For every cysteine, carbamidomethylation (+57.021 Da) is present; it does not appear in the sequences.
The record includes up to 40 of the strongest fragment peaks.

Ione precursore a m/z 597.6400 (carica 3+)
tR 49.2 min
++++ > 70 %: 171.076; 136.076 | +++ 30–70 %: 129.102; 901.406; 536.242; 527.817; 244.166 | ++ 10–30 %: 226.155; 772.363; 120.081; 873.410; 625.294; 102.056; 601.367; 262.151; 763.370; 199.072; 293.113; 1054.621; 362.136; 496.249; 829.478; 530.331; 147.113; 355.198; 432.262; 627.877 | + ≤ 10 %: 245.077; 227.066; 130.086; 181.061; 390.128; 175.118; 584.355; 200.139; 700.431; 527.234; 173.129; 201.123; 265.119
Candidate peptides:
1. EDYESLPKEVASAKPK	fairly confident
Molecular formula: C79H127N19O28 | Calculated monoisotopic mass: 1789.9098 Da | Residues the ladder does not order: E1-D2, Y3-E4, P7-K8, S12-K14
Peak assignments:
- 102.056: a1
- 129.102: y1-H2O
- 130.086: y1-NH3
- 136.076: immonium Y
- 147.113: y1
- 226.155: y2-H2O
- 227.066: b2-H2O
- 244.166: y2
- 245.077: b2
- 355.198: int PKE
- 390.128: b3-H2O
- 527.817: y10²⁺
- 530.331: y5
- 584.355: y11²⁺
- 601.367: y6
- 627.877: y12²⁺
- 700.431: y7
- 829.478: y8
- 1054.621: y10

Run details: The sample was prepared from Homo sapiens. Recorded for this sample: material: peripheral blood mononuclear cells; treatment: inflammatory stimulation plus dexamethasone; extract: cytoplasmic proteins. Peptides were produced with trypsin as the protease. Fragmentation technique: HCD.